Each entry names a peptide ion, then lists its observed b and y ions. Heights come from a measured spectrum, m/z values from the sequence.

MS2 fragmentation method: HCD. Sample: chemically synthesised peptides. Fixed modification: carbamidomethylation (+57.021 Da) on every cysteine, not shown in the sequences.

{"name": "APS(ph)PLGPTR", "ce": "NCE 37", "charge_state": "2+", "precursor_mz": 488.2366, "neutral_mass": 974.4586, "productMz": [169.097, 175.119, 272.166, 276.167, 320.692, 336.096, 373.219, 430.241, 452.718, 543.325, 640.378, 807.376], "abundance": [15, 30, 1, 1, 16, 10, 17, 100, 8, 33, 84, 2], "label": ["b2+", "y1+", "y5++", "y2+", "y6++", "b3+", "y3+", "y4+", "y8++", "y5+", "y6+", "y7+"]}

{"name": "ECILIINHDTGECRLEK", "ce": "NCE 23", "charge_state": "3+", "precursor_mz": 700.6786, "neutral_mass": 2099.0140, "productMz": [147.113, 290.081, 353.189, 403.165, 496.745, 516.249, 622.788, 629.333, 679.810, 736.352, 792.894, 849.436, 891.435, 905.978, 977.461, 985.993, 992.483, 1107.510, 1108.546], "abundance": [2, 33, 3, 18, 13, 11, 5, 6, 26, 91, 79, 100, 3, 66, 3, 2, 3, 2, 3], "label": ["y1+", "b2+", "y5++", "b3+", "y8++", "b4+", "y10++", "b5+", "y11++", "y12++", "y13++", "y14++", "y7+", "y15++", "b16++", "y16++", "y8+", "y9+", "b9+"]}

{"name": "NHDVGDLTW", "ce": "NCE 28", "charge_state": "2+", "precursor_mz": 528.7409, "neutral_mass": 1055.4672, "productMz": [205.097, 252.109, 306.145, 319.630, 367.136, 376.172, 419.229, 426.696, 466.204, 523.226, 638.253, 751.337, 852.385], "abundance": [100, 15, 49, 1, 12, 2, 1, 13, 19, 5, 40, 66, 65], "label": ["y1+", "b2+", "y2+", "b6++", "b3+", "b7++", "y3+", "b8++", "b4+", "b5+", "b6+", "b7+", "b8+"]}

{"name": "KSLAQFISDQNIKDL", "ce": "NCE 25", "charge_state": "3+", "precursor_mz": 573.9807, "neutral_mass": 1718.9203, "productMz": [132.102, 216.134, 247.129, 264.661, 301.679, 329.218, 338.195, 365.708, 375.224, 394.737, 400.255, 423.222, 438.253, 466.738, 488.308, 495.766, 523.280, 528.314, 559.796, 596.814, 602.351, 616.817, 660.843, 673.359, 675.382, 730.409, 737.407, 788.466, 794.920, 845.436, 875.499, 932.468, 990.525, 1045.552, 1118.584, 1192.621, 1232.627, 1345.711], "abundance": [12, 1, 22, 5, 1, 3, 14, 6, 39, 13, 7, 5, 14, 15, 13, 4, 6, 38, 4, 3, 22, 13, 1, 7, 100, 11, 1, 26, 41, 13, 6, 59, 4, 4, 2, 1, 3, 2], "label": ["y1+", "b2+", "y2+", "b5++", "y5++", "b3+", "b6++", "y6++", "y3+", "b7++", "b4+", "y7++", "b8++", "y8++", "y4+", "b9++", "y9++", "b5+", "b10++", "y10++", "y5+", "b11++", "y11++", "b12++", "b6+", "y6+", "b13++", "b7+", "b14++", "y7+", "b8+", "y8+", "b9+", "y9+", "b10+", "y10+", "b11+", "b12+"]}

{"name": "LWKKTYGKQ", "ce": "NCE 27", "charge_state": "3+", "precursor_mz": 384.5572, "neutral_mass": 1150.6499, "productMz": [147.076, 300.171, 332.193, 426.751, 495.256, 503.298, 519.790, 596.304, 724.399, 852.494], "abundance": [55, 16, 16, 51, 17, 13, 100, 19, 40, 7], "label": ["y1+", "b2+", "y3+", "y7++", "y4+", "b8++", "y8++", "y5+", "y6+", "y7+"]}

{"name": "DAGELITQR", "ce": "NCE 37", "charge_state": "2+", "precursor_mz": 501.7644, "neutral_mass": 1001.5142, "productMz": [175.119, 187.071, 244.093, 303.178, 373.135, 404.225, 517.309, 630.393, 759.436, 816.457], "abundance": [100, 61, 22, 8, 10, 47, 54, 70, 13, 51], "label": ["y1+", "b2+", "b3+", "y2+", "b4+", "y3+", "y4+", "y5+", "y6+", "y7+"]}

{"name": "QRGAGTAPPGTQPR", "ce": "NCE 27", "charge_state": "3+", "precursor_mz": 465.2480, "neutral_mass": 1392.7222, "productMz": [272.172, 286.151, 321.670, 328.180, 370.196, 376.706, 470.247, 501.278, 558.299, 571.295, 642.332, 655.352, 752.405], "abundance": [1, 1, 3, 16, 3, 100, 1, 2, 8, 9, 71, 70, 18], "label": ["y2+", "b6++", "b7++", "y6++", "b8++", "y7++", "b5+", "y4+", "y5+", "b6+", "b7+", "y6+", "y7+"]}

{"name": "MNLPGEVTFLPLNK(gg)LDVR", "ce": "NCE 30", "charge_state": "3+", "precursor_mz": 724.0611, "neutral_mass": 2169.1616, "productMz": [175.119, 246.091, 274.187, 359.175, 389.214, 429.743, 502.298, 534.812, 591.354, 664.888, 741.360, 764.946, 829.467, 842.408, 857.978, 858.479, 906.504, 963.046, 971.563, 989.476, 1068.616, 1102.560, 1181.700, 1328.769, 1429.816], "abundance": [4, 100, 19, 18, 4, 1, 5, 27, 3, 1, 1, 2, 1, 2, 3, 14, 43, 6, 5, 3, 81, 2, 15, 7, 8], "label": ["y1+", "b2+", "y2+", "b3+", "y3+", "y6++", "y4+", "y8++", "y9++", "y10++", "b7+", "y12++", "y13++", "b8+", "y14++", "y6+", "y15++", "y16++", "y7+", "b9+", "y8+", "b10+", "y9+", "y10+", "y11+"]}